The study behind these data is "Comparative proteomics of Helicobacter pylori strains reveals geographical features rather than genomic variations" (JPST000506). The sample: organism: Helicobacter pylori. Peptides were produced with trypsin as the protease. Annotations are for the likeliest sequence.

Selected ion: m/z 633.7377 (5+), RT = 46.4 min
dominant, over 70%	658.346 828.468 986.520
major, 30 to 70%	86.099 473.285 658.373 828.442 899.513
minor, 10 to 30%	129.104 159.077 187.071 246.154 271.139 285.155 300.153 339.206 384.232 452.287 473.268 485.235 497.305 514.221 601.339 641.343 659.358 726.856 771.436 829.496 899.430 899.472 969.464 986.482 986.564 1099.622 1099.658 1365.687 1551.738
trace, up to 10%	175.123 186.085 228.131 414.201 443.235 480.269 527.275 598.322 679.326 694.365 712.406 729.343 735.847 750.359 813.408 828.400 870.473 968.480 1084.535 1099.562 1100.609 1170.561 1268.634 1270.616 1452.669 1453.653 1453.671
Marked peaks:
mz,ion
159.077,a2
187.071,b2
246.154,y2
271.139,int(GNV)
285.155,int(LGN)
300.153,b3
414.201,b4
473.285,y4
485.235,b5
601.339,y5
641.343,y6-NH3
658.373,y6
726.856,b15-H2O^2
735.847,b15^2
771.436,y7
828.468,y8
870.473,b9
899.513,y9
986.520,y10
1099.622,y11
1268.634,b13
1365.687,b14-H2O
1452.669,b15-H2O
1453.671,b15-NH3
1551.738,b16-H2O
Shortlist:
  DALNASGLKPSDVDSVILGNVLSAGLGQNIAR - 99%
Error: -10.0 ppm | Matched intensity: 51% | Bond coverage: 16 of 31 | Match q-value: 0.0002 | Protein: Acetyl-CoA C-acetyltransferase (F7218_07425, A0A7K1P1U1) | Location: 36-67 | Residues whose order the peaks leave open: D1-A2, S6-K9, P10-V13, D14-S15, V16-V21, N29-I30, A31-R32